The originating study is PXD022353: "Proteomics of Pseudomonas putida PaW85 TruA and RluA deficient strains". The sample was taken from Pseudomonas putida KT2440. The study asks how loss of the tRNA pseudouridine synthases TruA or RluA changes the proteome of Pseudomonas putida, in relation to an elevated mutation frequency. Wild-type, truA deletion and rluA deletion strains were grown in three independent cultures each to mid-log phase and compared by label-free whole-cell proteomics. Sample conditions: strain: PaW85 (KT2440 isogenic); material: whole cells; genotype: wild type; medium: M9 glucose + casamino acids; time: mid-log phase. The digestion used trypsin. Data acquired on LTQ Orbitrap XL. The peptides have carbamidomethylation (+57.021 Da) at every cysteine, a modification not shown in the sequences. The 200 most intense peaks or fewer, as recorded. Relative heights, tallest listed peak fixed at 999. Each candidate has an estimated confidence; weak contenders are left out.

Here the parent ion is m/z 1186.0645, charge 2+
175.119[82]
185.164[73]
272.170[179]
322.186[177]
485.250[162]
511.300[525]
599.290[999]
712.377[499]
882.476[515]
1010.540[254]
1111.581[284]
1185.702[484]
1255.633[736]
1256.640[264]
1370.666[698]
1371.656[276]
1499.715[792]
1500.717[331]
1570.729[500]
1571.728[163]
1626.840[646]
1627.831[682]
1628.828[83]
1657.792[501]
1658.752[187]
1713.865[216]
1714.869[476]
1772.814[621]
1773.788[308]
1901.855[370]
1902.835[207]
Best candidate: LVGSLEDSAEDGSTQGLINYFR
Estimated probability: 0.45
Close rivals: IVGSLEDSAEDGSTQGLINYFR 0.45
The I/L forms fit the peaks equally well.
Precursor neutral mass: 2370.114 Da
Explained peaks (first sequence): y1 175.12 | a2 185.16 | y2 322.19 | y3 485.25 | y4 599.29 | y5 712.38 | y7 882.48 | y8 1010.54 | y9 1111.58 | y11 1255.63 | y11 iso1 1256.64 | y12 1370.67 | y13 1499.72 | y13 iso1 1500.72 | y14 1570.73 | y14 iso1 1571.73 | y15 1657.79 | y16 1772.81 | y17 1901.86